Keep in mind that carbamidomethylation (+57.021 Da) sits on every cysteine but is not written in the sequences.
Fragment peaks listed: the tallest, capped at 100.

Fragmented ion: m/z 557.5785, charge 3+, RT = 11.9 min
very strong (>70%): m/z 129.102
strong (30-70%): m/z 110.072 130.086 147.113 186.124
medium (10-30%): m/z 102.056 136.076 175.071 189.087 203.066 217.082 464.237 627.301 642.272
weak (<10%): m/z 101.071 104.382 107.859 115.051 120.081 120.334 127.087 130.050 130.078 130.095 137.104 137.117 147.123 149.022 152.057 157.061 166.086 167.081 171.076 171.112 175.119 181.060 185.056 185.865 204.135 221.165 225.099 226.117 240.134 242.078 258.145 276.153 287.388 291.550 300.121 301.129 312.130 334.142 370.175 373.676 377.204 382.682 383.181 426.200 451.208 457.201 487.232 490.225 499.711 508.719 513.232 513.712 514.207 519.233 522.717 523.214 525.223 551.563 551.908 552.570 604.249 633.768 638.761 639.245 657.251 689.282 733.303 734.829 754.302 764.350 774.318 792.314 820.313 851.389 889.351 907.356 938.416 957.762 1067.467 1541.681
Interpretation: DSGKSEESSHYSTEK
Certainty: 0.99
Modified residues: none; Calculated mass: 1669.7067 Da; Mass error: +4.1 ppm; Intensity explained: 82%; Protein's organism: Homo sapiens; Neutral mass: 1669.714 Da; Order taken from the database: G3-K4, S5-E6
Peak assignments:
y1	147.113
y2	276.153
y3	377.204
y4	464.237
y5	627.301
y6	764.350
y6(2+)	382.682
y7	851.389
y7(2+)	426.200
y8	938.416
y9	1067.467
y11(2+)	642.272
y13(2+)	734.829
y13(3+)	490.225
y14(3+)	519.233
b2	203.066
b6	604.249
b7	733.303
b9	907.356
b10(2+)	522.717
y1-H2O	129.102
y1-NH3	130.086
y2-H2O	258.145
y6-H2O(2+)	373.676
y9-H2O(2+)	525.223
y11-NH3(2+)	633.768
b2-H2O	185.056
b3-H2O	242.078
b4-H2O	370.175
b5-H2O	457.201
b9-H2O	889.351
b10-H2O(2+)	513.712
b10-NH3(2+)	514.207
b12-H2O(2+)	638.761
b12-NH3(2+)	639.245
b13-H2O(2+)	689.282
b14-NH3(2+)	754.302
a2	175.071
precursor-H2O(3+)	551.563
precursor-NH3(3+)	551.908
internal-ST-H2O	171.076
internal-GK	186.124
internal-ST	189.087
internal-SE	217.082
internal-SH	225.099
internal-HY	301.129
internal-SSH	312.130
Imm-E	102.056
Imm-H	110.072
Imm-Y	136.076
b10(2+) 13C	523.214

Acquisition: Source organism: Homo sapiens. Sample conditions: material: breast tumour tissue (FFPE) spiked with super-SILAC mix. The proteins underwent trypsin digestion. Fragment ions were generated by HCD.